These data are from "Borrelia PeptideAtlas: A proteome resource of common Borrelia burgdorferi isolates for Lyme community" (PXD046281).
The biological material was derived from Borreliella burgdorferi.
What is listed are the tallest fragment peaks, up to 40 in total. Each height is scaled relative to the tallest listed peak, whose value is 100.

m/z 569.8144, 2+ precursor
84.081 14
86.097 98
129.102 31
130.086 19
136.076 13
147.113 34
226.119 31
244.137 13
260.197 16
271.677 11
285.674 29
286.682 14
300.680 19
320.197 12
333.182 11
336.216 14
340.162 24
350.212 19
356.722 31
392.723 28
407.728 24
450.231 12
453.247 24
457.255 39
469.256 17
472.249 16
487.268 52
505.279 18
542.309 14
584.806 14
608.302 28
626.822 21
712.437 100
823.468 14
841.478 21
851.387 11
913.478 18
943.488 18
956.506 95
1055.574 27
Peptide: KDLILES[+79.9663]IK
Match probability: 0.99
Mods: phosphorylation on S7
Molecular formula: C48H88N11O18P
Matched intensity: 36%
Bond coverage: 4 of 8
Observed mass: 1137.614 Da
Matched peaks: 712.437 = b(6)+; 86.097 = imm L/I; 147.113 = y(1)+; 129.102 = y(1)-H2O+; 356.722 = b(6)++; 226.119 = b(2)-H2O+; 130.086 = y(1)-NH3+; 260.197 = y(2)+; 84.081 = imm K-NH3; 244.137 = b(2)+